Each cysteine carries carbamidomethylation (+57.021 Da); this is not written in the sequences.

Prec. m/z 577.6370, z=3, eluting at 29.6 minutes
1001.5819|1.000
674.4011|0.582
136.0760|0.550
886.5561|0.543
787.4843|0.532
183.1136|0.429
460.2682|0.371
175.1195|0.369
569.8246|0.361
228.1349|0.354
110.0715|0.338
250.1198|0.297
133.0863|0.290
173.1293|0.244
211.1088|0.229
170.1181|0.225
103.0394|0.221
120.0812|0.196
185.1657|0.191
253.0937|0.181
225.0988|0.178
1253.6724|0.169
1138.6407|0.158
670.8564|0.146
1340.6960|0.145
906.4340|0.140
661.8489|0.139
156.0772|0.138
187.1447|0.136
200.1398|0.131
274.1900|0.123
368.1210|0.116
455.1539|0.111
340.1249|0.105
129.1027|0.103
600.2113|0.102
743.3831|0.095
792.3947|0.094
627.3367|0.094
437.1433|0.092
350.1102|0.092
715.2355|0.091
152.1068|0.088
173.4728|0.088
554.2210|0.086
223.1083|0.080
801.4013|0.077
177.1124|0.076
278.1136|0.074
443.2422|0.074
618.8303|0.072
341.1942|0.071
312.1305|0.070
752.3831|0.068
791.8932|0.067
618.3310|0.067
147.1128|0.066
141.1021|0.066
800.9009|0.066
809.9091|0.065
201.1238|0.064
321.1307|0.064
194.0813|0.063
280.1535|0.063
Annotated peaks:
* 110.0715 = imm(H)
* 136.0760 = imm(Y)
* 175.1195 = y_1
* 200.1398 = a_2
* 211.1088 = b_2-NH3
* 225.0988 = internal DH-CO
* 228.1349 = b_2
* 250.1198 = internal NY-CO
* 253.0937 = internal DH
* 274.1900 = y_2
* 278.1136 = internal NY
* 340.1249 = internal SDH
* 368.1210 = internal DHD
* 443.2422 = y_3-NH3
* 455.1539 = internal SDHD
* 460.2682 = y_3
* 569.8246 = y_8^2+
* 618.3310 = y_9-H2O^2+
* 618.8303 = y_9-NH3^2+
* 627.3367 = y_9^2+
* 661.8489 = y_10-H2O^2+
* 670.8564 = y_10^2+
* 674.4011 = y_4
* 743.3831 = y_11-H2O^2+
* 752.3831 = y_11^2+
* 787.4843 = y_5
* 800.9009 = y_12-NH3^2+
* 801.4013 = y_12-NH3^2+ iso1
* 886.5561 = y_6
* 1001.5819 = y_7
* 1138.6407 = y_8
* 1253.6724 = y_9
* 1340.6960 = y_10
Best match: LNYSDHDVIK(+86.04)WVR - fairly high, 90%
Molecular formula: C79H119N21O23
Theoretical neutral mass: 1729.8788 Da
Error: +6.0 ppm
Share of listed intensity explained: 67%
Bonds covered: 11 of 12
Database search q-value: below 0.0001
Organism: Mus musculus
Measured neutral mass: 1729.889 Da

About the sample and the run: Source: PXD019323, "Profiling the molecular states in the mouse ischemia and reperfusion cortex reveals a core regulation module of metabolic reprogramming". Source organism: Mus musculus. The proteins were cleaved with trypsin. The mass spectrometer used was Q Exactive Plus, with HCD as the fragmentation method.